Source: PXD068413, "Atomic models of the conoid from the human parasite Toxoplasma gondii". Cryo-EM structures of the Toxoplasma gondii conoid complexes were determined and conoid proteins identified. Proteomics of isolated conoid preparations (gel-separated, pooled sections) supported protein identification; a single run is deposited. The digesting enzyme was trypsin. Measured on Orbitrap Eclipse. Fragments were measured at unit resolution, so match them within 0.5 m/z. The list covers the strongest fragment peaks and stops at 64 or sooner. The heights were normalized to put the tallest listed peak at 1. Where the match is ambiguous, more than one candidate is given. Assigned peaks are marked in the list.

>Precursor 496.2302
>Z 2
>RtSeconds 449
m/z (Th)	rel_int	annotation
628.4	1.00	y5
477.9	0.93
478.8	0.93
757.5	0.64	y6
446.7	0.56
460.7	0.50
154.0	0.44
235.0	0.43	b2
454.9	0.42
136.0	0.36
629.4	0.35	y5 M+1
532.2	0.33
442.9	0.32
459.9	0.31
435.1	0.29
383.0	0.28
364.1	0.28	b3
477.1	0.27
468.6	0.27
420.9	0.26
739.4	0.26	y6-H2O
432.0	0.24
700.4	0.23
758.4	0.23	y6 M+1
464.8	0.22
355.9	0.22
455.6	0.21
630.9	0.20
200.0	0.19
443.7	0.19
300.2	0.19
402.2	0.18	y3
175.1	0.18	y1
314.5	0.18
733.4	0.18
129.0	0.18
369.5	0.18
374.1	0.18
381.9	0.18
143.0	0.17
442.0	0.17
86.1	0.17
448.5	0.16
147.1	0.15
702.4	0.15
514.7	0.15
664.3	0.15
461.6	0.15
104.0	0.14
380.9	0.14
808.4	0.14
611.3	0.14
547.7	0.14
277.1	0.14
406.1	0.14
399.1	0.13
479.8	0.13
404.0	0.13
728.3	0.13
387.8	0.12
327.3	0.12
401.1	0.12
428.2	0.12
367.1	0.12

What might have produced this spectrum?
{"SM(ox)EPEQVR": "95%"}

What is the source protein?
Replication factor C subunit 1 (TGME49_235170, S8GEA3), residues 283 to 290.

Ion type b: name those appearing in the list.
b2 and b3.